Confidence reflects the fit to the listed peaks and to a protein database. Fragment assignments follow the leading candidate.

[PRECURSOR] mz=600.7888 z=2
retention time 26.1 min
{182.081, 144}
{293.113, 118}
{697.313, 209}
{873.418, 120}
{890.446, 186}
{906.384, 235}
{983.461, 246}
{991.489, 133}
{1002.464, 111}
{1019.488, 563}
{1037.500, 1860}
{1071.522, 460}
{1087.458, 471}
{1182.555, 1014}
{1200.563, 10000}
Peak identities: y1 at 182.081, y5 at 697.313, y8 at 1071.522, b7 at 890.446, b8 at 1019.488, y2-H2O at 293.113, y7-NH3 at 983.461, b7-NH3 at 873.418, b8-NH3 at 1002.464, a8 at 991.489, prec at 1200.563
Candidate: EAFRTREEY, 0.90
Calculated monoisotopic mass: 1199.5571 Da; Intensity explained: 77%; Bond coverage: 4 of 8; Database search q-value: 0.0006; Residues the ladder does not order: A2-R4, T5-E7

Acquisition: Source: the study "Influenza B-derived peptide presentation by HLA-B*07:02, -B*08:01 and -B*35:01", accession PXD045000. Origin (species): Homo sapiens. The spectra come from peptides that were not subjected to protease digestion. The spectra were recorded on Q Exactive.